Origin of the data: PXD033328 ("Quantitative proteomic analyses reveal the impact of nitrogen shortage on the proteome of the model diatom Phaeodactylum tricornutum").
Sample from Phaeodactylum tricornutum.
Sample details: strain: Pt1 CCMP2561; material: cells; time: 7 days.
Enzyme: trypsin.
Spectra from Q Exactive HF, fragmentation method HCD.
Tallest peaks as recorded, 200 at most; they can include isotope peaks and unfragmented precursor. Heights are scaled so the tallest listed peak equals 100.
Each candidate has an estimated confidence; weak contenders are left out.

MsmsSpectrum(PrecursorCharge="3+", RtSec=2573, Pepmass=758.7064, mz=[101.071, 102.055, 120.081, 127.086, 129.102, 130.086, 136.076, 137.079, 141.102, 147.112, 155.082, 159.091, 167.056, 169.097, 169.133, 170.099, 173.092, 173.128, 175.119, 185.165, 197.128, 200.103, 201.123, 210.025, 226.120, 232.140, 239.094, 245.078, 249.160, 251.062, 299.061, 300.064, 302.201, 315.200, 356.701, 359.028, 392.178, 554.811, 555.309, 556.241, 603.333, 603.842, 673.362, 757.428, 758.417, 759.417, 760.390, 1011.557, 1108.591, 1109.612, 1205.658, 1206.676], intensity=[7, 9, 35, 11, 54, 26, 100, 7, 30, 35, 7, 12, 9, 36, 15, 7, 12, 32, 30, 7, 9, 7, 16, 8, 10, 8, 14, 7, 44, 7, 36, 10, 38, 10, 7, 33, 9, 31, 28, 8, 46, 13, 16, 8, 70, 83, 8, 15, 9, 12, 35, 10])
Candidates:
#1 YLDAQYDEAPPPQLGEPSRK [90%]
Theoretical neutral mass: 2273.0964 Da
Mass error: +0.4 ppm
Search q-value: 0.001
Protein match: Isocitrate dehydrogenase [NAD(+)] 1, mitochondrial (IDH1, B7G620)
Location: 473-492
Neutral mass: 2273.097 Da
Order taken from the database: Y1-D3, A4-A9, P12-L14, G15-R19
What each peak is:
101.07,imm. Q
102.06,imm. E
129.10,y1-H2O
130.09,y1-NH3
136.08,imm. Y
137.08,imm. Y M+1
147.11,y1
249.16,a2
392.18,b3
554.81,y10++
555.31,y10++ M+1
603.33,y11++
673.36,y6
1011.56,y9
1205.66,y11